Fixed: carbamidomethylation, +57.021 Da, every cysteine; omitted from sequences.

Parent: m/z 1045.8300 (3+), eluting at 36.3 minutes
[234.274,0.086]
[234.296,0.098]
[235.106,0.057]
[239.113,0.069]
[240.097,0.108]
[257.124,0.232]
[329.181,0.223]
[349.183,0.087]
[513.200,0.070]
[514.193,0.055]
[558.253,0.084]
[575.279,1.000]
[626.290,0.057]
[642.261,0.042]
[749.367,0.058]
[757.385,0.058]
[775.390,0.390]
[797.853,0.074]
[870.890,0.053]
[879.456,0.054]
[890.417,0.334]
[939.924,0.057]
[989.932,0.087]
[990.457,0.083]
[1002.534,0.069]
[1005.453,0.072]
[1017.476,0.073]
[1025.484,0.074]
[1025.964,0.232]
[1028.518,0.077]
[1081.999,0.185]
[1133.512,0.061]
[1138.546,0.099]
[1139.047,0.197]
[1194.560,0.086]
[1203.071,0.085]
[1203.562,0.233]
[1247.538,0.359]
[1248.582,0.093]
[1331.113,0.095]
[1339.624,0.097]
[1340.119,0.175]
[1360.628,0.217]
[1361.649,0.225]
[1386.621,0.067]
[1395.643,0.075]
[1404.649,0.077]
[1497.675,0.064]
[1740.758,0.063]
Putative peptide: SLQQSWELLATHENHLNQDDTVPESSR via the M+1 peak
P(correct): 0.85
Next best: other, 0.15
PTMs: none; Molecular formula: C132H204N40O49; Calculated monoisotopic mass: 3133.4701 Da; Share of listed intensity explained: 73%; Backbone bonds with an ion: 17 of 26; Source protein: Periplakin (PPL, O60437); Observed mass: 3134.468 Da (M+1 peak)
Fragment annotation: 239.113: int. TH | 257.124: int. QQ | 329.181: b3+ | 349.183: y3+ | 558.253: y5-NH3+ | 575.279: y5+ | 757.385: y7-H2O+ | 775.390: y7+ | 797.853: y14-NH3++ | 870.890: y15++ | 890.417: y8+ | 989.932: y17++ | 1005.453: y9+ | 1025.484: y18++ | 1081.999: y19++ | 1133.512: y10+ | 1138.546: y20++ | 1139.047: y20++ M+1 | 1194.560: y21-NH3++ | 1203.071: y21++ | 1203.562: y21++ M+1 | 1247.538: y11+ | 1331.113: y23-NH3++ | 1339.624: y23++ | 1340.119: y23++ M+1 | 1360.628: y12+ | 1497.675: y13+ | 1740.758: y15+

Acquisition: Taxon: Homo sapiens. Sample conditions: material: lung tissue; clinical group: lung squamous cell carcinoma tumor; method: label-free LC-MS/MS, Q Exactive, basic reversed-phase fractionation; fraction: bRPLC fraction 06. The proteins underwent trypsin digestion. Ion dissociation was performed by HCD.